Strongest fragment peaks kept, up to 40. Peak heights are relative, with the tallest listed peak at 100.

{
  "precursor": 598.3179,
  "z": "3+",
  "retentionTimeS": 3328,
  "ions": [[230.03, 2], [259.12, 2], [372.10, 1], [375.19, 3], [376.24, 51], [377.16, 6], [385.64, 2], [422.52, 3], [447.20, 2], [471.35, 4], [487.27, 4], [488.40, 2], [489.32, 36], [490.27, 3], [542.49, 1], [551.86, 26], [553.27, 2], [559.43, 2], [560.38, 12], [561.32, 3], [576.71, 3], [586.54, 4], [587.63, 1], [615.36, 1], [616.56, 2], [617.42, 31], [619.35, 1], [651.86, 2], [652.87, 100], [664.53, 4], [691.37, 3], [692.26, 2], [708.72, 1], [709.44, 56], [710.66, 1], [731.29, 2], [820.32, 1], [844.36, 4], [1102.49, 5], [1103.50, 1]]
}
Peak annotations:
| m/z | ion |
|---|---|
| 376.24 | y1 +K(+229.16) |
| 489.32 | y2 +L |
| 560.38 | y3 +A |
| 691.37 | y4 +M |
| 731.29 | b5 |
| 844.36 | b6 +I |
| 487.27 | b7++ +E |
| 1102.49 | b8 +E |
| 551.86 | b8++ |
| 617.42 | b9++ +M |
| 652.87 | b10++ +A |
| 709.44 | b11++ +L |
| 471.35 | y2-H2O |
| 377.16 | y1 13C |
| 490.27 | y2 13C |
| 561.32 | y3 13C |
| 692.26 | y4 13C |
| 1103.50 | b8 13C |
Candidate peptides:
  (+229.16)-AEDADIEEMALK(+229.16) (99%)
Mods: a TMT 6/10/11-plex tag on the N-terminus and a TMT 6/10/11-plex tag on K12; Elemental formula: C71[13C]8H131N15[15N]2O27S; Calculated mass: 1791.9330 Da; Explained intensity: 89%; Order not shown by the fragments: A1-D5

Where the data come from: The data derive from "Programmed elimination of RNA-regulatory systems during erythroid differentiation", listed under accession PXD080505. Species listed for the study: Homo sapiens and Mus musculus. Recorded for this sample: material: sorted blood reticulocytes; method: TMT multiplexed, SPS-MS3 with FAIMS; fraction: BPRP fraction 05. Enzymatic digestion was performed using trypsin. For these spectra the fragmentation method was CID. Fragment masses are of low resolution, good to about 0.5 m/z.